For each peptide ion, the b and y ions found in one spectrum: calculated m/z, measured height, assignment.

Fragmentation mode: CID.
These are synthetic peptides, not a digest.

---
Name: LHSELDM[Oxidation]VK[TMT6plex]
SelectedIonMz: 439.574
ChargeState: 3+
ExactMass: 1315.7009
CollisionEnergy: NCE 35
m_z: [238.176,251.150,311.693,338.182,348.172,369.207,376.276,421.689,425.749,467.225,471.223,475.344,533.786,580.309,695.336,842.371]
relInt: [6,2,22,1,3,7,100,53,2,2,67,36,32,7,10,14]
ion: ["y2(2+)","b2","y3(2+)","b3","b6(2+)","y4(2+)","y1","b7(2+)","y5(2+)","b4","b8(2+)","y2","y7(2+)","b5","b6","b7"]

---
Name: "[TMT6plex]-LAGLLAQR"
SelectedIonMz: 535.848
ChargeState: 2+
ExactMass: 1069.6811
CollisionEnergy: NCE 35
m_z: [175.119,303.178,343.254,374.215,414.291,471.313,487.299,584.397,600.383,657.404,697.481,728.441,768.518,896.577]
relInt: [23,4,53,9,30,22,12,77,7,44,95,100,64,45]
ion: ["y1","y2","b1","y3","b2","b3","y4","b4","y5","y6","b5","y7","b6","b7"]

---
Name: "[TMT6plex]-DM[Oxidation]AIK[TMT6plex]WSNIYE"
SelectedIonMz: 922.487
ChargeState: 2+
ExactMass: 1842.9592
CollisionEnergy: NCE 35
m_z: [311.124,345.197,492.233,517.309,563.270,584.814,610.349,625.283,653.865,676.354,710.887,750.392,767.429,811.362,848.960,1033.612,1168.620,1219.691,1281.704,1306.723,1352.741,1420.766,1499.777,1533.850]
relInt: [1,46,3,10,8,3,13,2,15,15,97,3,100,6,79,10,25,4,9,3,9,2,22,2]
ion: ["y2","b1","b2","b5(2+)","b3","y7(2+)","b6(2+)","y5","b7(2+)","b4","b8(2+)","y10(2+)","b9(2+)","y6","b10(2+)","b5","y7","b6","y8","b7","y9","b8","y10","b9"]

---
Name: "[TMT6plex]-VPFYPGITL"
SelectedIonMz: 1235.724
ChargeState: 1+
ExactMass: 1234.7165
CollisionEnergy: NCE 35
m_z: [403.255,426.291,500.308,573.360,663.371,736.423,833.476,890.497,907.492,1003.581,1104.629]
relInt: [2,1,42,20,17,100,2,12,66,52,30]
ion: ["y4","b2","y5","b3","y6","b4","b5","b6","y8","b7","b8"]

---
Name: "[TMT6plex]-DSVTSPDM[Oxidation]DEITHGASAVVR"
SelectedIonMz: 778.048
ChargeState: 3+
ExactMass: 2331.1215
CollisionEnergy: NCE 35
m_z: [274.187,301.685,330.195,345.197,373.256,398.725,432.229,444.293,449.249,505.791,531.298,570.312,602.362,627.826,632.345,659.383,701.343,719.377,796.442,807.383,816.430,837.380,850.899,865.891,897.490,901.409,931.457,944.925,950.957,980.444,994.473,1010.574,1029.978,1078.492,1079.512,1139.617,1193.519,1254.644,1322.562,1401.679,1435.646,1536.694]
relInt: [2,2,2,8,4,22,5,6,17,9,34,20,17,6,28,100,45,58,54,19,4,16,9,17,67,15,34,5,5,9,7,17,11,9,25,5,11,4,10,3,7,4]
ion: ["y2","y6(2+)","y7(2+)","b1","y3","y8(2+)","b2","y4","y9(2+)","y10(2+)","b3","y11(2+)","y6","y12(2+)","b4","y7","y13(2+)","b5","y8","y15(2+)","b6","b13(2+)","y16(2+)","b14(2+)","y9","b15(2+)","b7","b16(2+)","y18(2+)","b17(2+)","y19(2+)","y10","b18(2+)","b8","b19(2+)","y11","b9","y12","b10","y13","b11","b12"]

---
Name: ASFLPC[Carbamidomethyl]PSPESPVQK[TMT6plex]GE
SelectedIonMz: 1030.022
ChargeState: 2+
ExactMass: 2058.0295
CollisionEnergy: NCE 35
m_z: [419.229,562.340,600.327,676.312,690.398,692.370,772.385,773.365,820.911,860.397,877.453,886.520,927.985,950.987,956.495,957.450,973.552,994.503,1086.492,1173.525,1199.647,1286.679,1383.732,1543.762,1640.815]
relInt: [1,1,4,4,2,13,2,1,100,3,11,5,5,5,3,2,6,6,1,1,10,2,19,1,12]
ion: ["b4","y3","y9(2+)","b6","y4","y11(2+)","y12(2+)","b7","y13(2+)","b8","y14(2+)","y6","b15(2+)","y15(2+)","b16(2+)","b9","y7","y16(2+)","b10","b11","y9","y10","y11","y12","y13"]

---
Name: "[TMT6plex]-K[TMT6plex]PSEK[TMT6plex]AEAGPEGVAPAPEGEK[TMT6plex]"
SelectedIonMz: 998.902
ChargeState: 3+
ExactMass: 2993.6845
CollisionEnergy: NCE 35
m_z: [376.276,394.721,430.240,478.766,505.318,514.285,562.340,563.819,587.428,629.410,656.851,664.929,684.481,691.382,705.377,729.450,764.969,771.513,788.435,793.479,842.006,859.472,900.555,906.527,935.038,956.525,984.572,1020.091,1027.562,1048.075,1068.617,1104.136,1112.597,1126.631,1183.652,1204.639,1217.183,1257.813,1310.215,1312.695,1328.850,1409.747,1457.893,1466.769,1528.930,1537.806,1585.952,1666.849,1737.886,1812.047,1968.137]
relInt: [10,4,1,2,1,2,24,1,28,6,1,11,2,3,2,57,37,3,62,43,5,11,7,52,77,100,46,98,48,9,5,21,2,7,19,34,19,2,13,2,4,13,5,9,4,8,5,1,1,2,3]
ion: ["y1","y5(2+)","y6(2+)","y7(2+)","y2","y8(2+)","y3","y9(2+)","b1","b5(2+)","y11(2+)","b6(2+)","b2","y4","y12(2+)","b7(2+)","b8(2+)","b3","y5","b9(2+)","b10(2+)","y6","b4","b11(2+)","b12(2+)","y7","b13(2+)","b14(2+)","y8","y17(2+)","b15(2+)","b16(2+)","y18(2+)","y9","y10","y20(2+)","b18(2+)","b5","b20(2+)","y11","b6","y12","b7","y13","b8","y14","b9","y15","y16","b11","b13"]

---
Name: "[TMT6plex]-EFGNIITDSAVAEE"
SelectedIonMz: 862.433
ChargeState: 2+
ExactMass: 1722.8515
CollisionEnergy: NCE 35
m_z: [277.103,348.140,359.213,447.209,506.281,518.246,605.278,677.346,720.305,790.430,821.352,903.514,934.436,1004.561,1047.520,1119.588,1206.620,1218.585,1277.657,1365.653,1376.726,1447.763]
relInt: [8,26,5,18,3,5,10,8,8,67,46,97,23,26,3,18,13,5,62,5,100,41]
ion: ["y2","y3","b1","y4","b2","y5","y6","b4","y7","b5","y8","b6","y9","b7","y10","b8","b9","y12","b10","y13","b11","b12"]

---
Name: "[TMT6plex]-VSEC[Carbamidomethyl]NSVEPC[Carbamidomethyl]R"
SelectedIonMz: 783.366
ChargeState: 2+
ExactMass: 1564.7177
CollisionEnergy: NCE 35
m_z: [329.239,335.150,416.271,432.202,545.313,561.245,660.313,705.344,747.345,819.387,861.388,906.419,1005.487,1021.419,1134.530,1150.462,1237.494,1391.613]
relInt: [14,1,9,62,14,7,4,6,7,10,7,12,22,22,100,5,46,8]
ion: ["b1","y2","b2","y3","b3","y4","y5","b4","y6","b5","y7","b6","b7","y8","b8","y9","y10","b10"]

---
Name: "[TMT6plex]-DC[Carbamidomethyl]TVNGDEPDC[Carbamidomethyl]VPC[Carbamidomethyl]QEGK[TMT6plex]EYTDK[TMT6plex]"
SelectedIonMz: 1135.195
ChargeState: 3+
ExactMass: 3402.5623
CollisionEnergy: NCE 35
m_z: [345.197,376.276,491.303,505.228,592.350,606.275,649.871,705.344,714.393,755.414,778.422,819.387,858.437,876.408,884.456,906.964,956.498,991.435,1036.513,1094.027,1120.478,1142.553,1207.074,1217.531,1241.714,1260.564,1264.588,1293.099,1298.736,1325.085,1332.557,1350.120,1399.654,1406.617,1427.778,1450.178,1457.141,1492.588,1514.654,1530.193,1555.837,1591.657,1715.867,1812.920,1848.740,1911.989,1976.799]
relInt: [4,19,1,3,6,8,18,16,3,8,5,13,4,8,10,100,11,75,62,10,26,8,35,2,3,9,4,10,10,15,33,12,3,8,6,6,2,8,59,14,1,26,4,19,2,5,1]
ion: ["b1","y1","y2","b2","y3","b3","y7(2+)","b4","y8(2+)","y4","y9(2+)","b5","y10(2+)","b6","y5","y11(2+)","y12(2+)","b7","y13(2+)","y14(2+)","b8","y15(2+)","y16(2+)","b9","y6","b18(2+)","y17(2+)","y18(2+)","y7","b19(2+)","b10","y19(2+)","y20(2+)","b20(2+)","y8","y21(2+)","b21(2+)","b11","b22(2+)","y22(2+)","y9","b12","y10","y11","b14","y12","b15"]